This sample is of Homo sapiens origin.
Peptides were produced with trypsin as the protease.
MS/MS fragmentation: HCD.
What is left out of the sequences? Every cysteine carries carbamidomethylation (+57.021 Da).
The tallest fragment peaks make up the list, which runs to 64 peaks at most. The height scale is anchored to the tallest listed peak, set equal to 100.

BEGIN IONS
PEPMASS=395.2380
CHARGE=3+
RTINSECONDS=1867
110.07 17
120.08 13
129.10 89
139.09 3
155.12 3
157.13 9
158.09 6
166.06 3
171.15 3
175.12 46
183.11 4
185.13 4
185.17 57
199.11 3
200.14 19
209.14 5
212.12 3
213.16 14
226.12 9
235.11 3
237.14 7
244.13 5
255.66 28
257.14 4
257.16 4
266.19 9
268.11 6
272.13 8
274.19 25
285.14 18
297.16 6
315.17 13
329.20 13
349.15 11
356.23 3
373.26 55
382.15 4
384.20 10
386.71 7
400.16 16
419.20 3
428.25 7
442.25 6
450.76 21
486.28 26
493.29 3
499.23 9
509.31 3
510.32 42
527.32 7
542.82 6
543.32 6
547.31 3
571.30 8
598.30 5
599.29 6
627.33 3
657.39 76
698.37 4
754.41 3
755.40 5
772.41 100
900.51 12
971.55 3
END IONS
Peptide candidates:
- VLAKDFHVVR (99%)
Explained intensity: 79%
Bonds covered: 9 of 9
From protein: Zinc finger and BTB domain-containing protein 39 (ZBTB39, O15060)
Location: 459-468
Neutral mass: 1182.692 Da
Order not fixed by the main ion series: none
Fragment annotation:
110.07 → immonium H
120.08 → immonium F
157.13 → internal LA-CO
158.09 → y1-NH3
175.12 → y1
185.13 → internal LA
185.17 → a2
200.14 → internal AK
209.14 → internal HV-CO
213.16 → b2
237.14 → internal HV
244.13 → internal KD
255.66 → y4 2+
257.14 → internal FH-CO
257.16 → y2-NH3
266.19 → b3-H2O
274.19 → y2
285.14 → internal FH
315.17 → internal AKD
329.20 → y5 2+
356.23 → y3-NH3
373.26 → y3
384.20 → internal FHV
386.71 → y6 2+
400.16 → internal DFH
428.25 → internal LAKD
442.25 → y7-NH3 2+
450.76 → y7 2+
486.28 → y8 2+
493.29 → y4-NH3
499.23 → internal DFHV
509.31 → b5-H2O
510.32 → y4
527.32 → b5
542.82 → y9 2+
543.32 → y9 2+ 13C
657.39 → y5
754.41 → y6-H2O
772.41 → y6
900.51 → y7
971.55 → y8